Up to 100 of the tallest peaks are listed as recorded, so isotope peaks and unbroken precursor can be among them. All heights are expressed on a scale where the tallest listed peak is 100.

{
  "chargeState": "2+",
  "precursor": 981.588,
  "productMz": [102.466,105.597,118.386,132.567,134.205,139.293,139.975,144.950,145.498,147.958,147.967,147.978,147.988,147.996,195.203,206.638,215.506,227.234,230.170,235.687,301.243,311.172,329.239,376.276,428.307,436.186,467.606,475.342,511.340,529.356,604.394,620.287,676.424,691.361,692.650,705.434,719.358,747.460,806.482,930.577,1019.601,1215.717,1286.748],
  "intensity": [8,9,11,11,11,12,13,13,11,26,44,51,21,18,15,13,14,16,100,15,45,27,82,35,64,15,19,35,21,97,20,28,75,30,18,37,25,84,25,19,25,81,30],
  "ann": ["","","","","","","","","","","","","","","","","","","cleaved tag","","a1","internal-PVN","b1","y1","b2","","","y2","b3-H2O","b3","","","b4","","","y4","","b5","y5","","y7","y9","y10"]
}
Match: [+229.1629]-VVTFAPVNVTTEVK[+229.1629]
Confidence in the match: 99%
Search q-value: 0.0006 | Observed mass: 1961.161 Da | Cleavage: one end was not made by the enzyme | Order not fixed by the main ion series: P6-V7, N8-V9, T11-E12

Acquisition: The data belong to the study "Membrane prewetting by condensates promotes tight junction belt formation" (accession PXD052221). The sample material stems from Canis lupus familiaris. Proteins were cut into peptides with trypsin. What were the spectra measured on? Orbitrap Fusion Lumos.